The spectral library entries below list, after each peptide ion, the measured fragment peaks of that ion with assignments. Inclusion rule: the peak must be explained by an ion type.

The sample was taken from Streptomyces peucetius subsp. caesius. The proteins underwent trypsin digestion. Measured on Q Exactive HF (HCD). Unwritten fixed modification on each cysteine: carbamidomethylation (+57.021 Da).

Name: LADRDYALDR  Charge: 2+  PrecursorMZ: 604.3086
86.10  4398 [imm(L/I)]
136.08  731 [imm(Y)]
157.13  1336 [a2+]
158.09  1417 [y1-NH3+]
175.12  10000 [y1+]
273.12  749 [y2-NH3+]
290.15  904 [y2+]
454.73  3072 [y7++]
474.27  1393 [y4+]
554.26  710 [b5-NH3+]
571.28  1621 [b5+]
595.79  982 [parent-NH3++]
637.33  2368 [y5+]
734.35  812 [b6+]
752.36  1624 [y6+]
805.38  1386 [b7+]
918.47  877 [b8+]
1033.49  3305 [b9+]
1077.49  1034 [y9-NH3+]
Assignment confidence: near certain

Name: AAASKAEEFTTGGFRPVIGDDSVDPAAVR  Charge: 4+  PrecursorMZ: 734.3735
214.12  327 [b3+]
216.14  416 [internal-SK]
240.13  349 [internal-PAA]
257.16  1312 [y5++]
274.19  278 [y2+]
301.15  304 [b4+]
345.23  360 [y3+]
416.26  868 [y4+]
500.29  328 [b6+]
513.32  10000 [y5+]
628.34  2502 [y6+]
629.34  1047 [b7+]
727.41  668 [y7+]
758.37  1110 [b8+]
814.43  550 [y8+]
905.44  274 [b9+]
914.47  405 [y18++]
929.48  272 [y9+]
1204.56  258 [b13-NH3+]
Assignment confidence: near certain